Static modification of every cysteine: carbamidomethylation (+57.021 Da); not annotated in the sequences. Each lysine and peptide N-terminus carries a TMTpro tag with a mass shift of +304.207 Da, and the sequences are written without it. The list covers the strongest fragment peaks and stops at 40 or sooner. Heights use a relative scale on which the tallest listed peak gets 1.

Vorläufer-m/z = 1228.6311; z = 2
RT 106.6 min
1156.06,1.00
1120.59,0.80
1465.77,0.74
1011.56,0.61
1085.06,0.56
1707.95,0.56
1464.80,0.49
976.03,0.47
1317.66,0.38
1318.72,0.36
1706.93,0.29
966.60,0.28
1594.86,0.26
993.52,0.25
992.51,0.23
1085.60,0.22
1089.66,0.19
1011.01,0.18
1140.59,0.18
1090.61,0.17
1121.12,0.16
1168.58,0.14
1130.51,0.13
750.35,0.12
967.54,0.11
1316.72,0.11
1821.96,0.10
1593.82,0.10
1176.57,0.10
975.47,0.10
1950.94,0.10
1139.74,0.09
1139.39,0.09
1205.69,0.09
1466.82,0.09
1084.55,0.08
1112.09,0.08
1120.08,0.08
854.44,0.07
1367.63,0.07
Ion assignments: 750.35 = y7 | 975.47 = y9-17 | 992.51 = y9 | 1089.66 = b8 | 1120.08 = b18^2 | 1176.57 = a9 | 1317.66 = b10 | 1318.72 = b10 M+1 | 1367.63 = y12 | 1464.80 = b11 | 1593.82 = b12 | 1706.93 = b13
Leading candidate: AGLTVDDIDLFEINEAFAAQ (prob. 0.90)
Protein match: 3-ketoacyl-CoA thiolase, Acetyl-CoA acetyltransferase (KY5_3277, A0A291Q9Z2) | Location: 315-334 | Species: Streptomyces formicae | Observed mass: 2455.248 Da

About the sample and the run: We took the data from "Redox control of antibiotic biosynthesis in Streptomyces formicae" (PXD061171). Origin (species): Streptomyces formicae. Protein cleavage by trypsin. The mass spectrometer used was Orbitrap Eclipse, with CID as the fragmentation method. Fragment tolerance: 0.5 m/z.